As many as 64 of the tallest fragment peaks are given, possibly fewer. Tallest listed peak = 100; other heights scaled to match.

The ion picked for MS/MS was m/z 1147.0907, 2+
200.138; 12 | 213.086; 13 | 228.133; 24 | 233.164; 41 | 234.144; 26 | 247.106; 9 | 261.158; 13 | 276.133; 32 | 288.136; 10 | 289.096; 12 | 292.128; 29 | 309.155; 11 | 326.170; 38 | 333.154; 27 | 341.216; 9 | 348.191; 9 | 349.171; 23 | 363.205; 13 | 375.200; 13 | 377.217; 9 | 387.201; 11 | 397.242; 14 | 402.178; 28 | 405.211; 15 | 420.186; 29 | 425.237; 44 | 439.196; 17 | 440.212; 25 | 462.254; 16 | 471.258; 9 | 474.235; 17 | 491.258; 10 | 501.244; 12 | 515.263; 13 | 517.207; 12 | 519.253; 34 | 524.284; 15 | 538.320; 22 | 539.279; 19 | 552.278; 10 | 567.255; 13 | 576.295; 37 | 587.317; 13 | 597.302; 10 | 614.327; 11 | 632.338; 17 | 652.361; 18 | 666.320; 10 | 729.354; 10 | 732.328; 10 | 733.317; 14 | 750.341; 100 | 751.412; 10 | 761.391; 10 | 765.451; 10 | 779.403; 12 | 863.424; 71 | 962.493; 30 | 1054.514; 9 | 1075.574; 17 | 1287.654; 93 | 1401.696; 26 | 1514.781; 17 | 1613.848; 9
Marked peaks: 234.144: y2, 349.171: y3, 462.254: y4, 576.295: y5, 750.341: y6, 863.424: y7, 962.493: y8, 1075.574: y9, 1287.654: y11, 1401.696: y12, 1514.781: y13, 1613.848: y14, 261.158: b2, 348.191: b3, 405.211: b4, 552.278: b5, 779.403: b7, 732.328: y6-18, 733.317: y6-17, 387.201: b4-18, 761.391: b7-18, 233.164: a2, 377.217: a4, 524.284: a5, 751.412: a7, 200.138: int QV-28, 213.086: int PD, 228.133: int QV, 276.133: int FQ, 288.136: int IC(+71.04), 289.096: int C(+71.04)N, 292.128: int SGF, 326.170: int PDL, 333.154: int GFQ, 341.216: int QVL, 375.200: int FQV, 402.178: int IC(+71.04)N, 420.186: int SGFQ, 425.237: int PDLV, 440.212: int LNPD, 501.244: int VIC(+71.04)N, 515.263: int IC(+71.04)NL, 517.207: int C(+71.04)NLD, 538.320: int PDLVI
Peptide matches:
#1 FISGFQVLNPDLVIC(+71.04)NLDSK 0.90
Formula: C104H165N25O31S | Calculated monoisotopic mass: 2292.1824 Da | Bond coverage: 16 of 19 | Species: Flavobacterium johnsoniae

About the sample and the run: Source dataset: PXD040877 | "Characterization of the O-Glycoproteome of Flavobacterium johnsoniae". The sample is from Flavobacterium johnsoniae UW101. Sample conditions: strain: UW101; material: soluble fraction; extract: SDS-PAGE gel bands, trypsin digest. The enzyme used for digestion was trypsin. Mass spectrometer used: Orbitrap Fusion Lumos.